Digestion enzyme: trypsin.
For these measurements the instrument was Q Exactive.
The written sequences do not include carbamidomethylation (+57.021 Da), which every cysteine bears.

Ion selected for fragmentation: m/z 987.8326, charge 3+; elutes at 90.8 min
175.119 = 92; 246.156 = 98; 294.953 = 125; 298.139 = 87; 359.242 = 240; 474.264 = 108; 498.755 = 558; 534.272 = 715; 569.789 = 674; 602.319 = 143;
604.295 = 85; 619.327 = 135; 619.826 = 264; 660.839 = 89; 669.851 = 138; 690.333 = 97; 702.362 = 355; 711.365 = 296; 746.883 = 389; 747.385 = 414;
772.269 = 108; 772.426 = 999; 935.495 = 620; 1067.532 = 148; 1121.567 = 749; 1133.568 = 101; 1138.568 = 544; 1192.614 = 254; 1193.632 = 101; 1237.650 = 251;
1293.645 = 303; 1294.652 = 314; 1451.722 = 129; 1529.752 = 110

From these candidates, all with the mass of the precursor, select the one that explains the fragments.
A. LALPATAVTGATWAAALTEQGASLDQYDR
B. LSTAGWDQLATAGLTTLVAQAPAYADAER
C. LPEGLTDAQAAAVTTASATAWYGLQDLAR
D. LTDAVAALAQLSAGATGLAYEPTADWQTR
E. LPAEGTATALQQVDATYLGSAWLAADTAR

C, peptide LPEGLTDAQAAAVTTASATAWYGLQDLAR.

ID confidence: confident
Marked peaks: [(175.12, "y1"), (246.16, "y2"), (359.24, "y3"), (474.26, "y4"), (602.32, "y5"), (772.43, "y7"), (935.50, "y8"), (1067.53, "b11"), (1121.57, "y9"), (1138.57, "b12"), (1192.61, "y10"), (1193.63, "y10 isotope"), (1237.65, "b13"), (1293.65, "y11"), (1294.65, "y11 isotope"), (1451.72, "y13")]